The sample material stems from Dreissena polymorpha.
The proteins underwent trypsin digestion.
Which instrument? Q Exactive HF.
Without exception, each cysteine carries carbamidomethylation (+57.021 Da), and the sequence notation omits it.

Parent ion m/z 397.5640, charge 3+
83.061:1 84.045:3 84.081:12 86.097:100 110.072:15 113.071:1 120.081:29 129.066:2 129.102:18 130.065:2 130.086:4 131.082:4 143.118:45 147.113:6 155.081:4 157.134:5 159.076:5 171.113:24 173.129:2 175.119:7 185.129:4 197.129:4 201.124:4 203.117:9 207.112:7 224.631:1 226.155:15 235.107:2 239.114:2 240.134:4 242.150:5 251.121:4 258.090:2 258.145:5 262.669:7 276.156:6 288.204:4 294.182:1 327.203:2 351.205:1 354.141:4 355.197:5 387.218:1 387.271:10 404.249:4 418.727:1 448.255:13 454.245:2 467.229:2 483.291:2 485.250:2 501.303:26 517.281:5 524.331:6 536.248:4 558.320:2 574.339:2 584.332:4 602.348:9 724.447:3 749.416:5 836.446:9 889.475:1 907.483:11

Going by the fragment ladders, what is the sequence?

The precursor, m/z 397.5640 with charge state 3+, has neutral mass 1189.670 Da.

y fragments, read from the C-terminus, starting with one water and one proton (19.018):
y1 147.113: +128.095 = K
y2 276.156: +129.043 = E
y3 404.249: +128.093 = K
y4 501.303: +97.054 = P
y5 602.348: +101.045 = T
y6 749.416: +147.068 = F
y7 836.446: +87.030 = S
y8 907.483: +71.037 = A
Intact peptide (MH+) less the final y ion: 283.19 = an unresolved gap

These singly charged ions give only part of the sequence: [283.19]ASFTPKEK.

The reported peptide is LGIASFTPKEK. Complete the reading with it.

LGI weighs 283.190, for the gap of 283.19.
Total: 1189.671 Da calculated, 1189.670 Da from the precursor.

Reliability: very strong, 99%
Fragment assignments: immonium E-H2O (84.045), immonium K-NH3 (84.081), immonium L/I (86.097), immonium F (120.081), y1-H2O (129.102), y1-NH3 (130.086), internal-AS-CO (131.082), a2 (143.118), y1 (147.113), internal-IA-CO (157.134), internal-AS (159.076), b2 (171.113), internal-IA (185.129), internal-SF-CO (207.112), internal-PK (226.155), internal-SF (235.107), y4-H2O++ (242.150), y2-H2O (258.145), y2 (276.156), internal-TPK (327.203), internal-PKE (355.197), y3-NH3 (387.218), y3 (404.249), y7++ (418.727), y8++ (454.245), y4-H2O (483.291), y4 (501.303), y5-H2O (584.332), y5 (602.348), y6 (749.416), y7 (836.446), y8-H2O (889.475), y8 (907.483)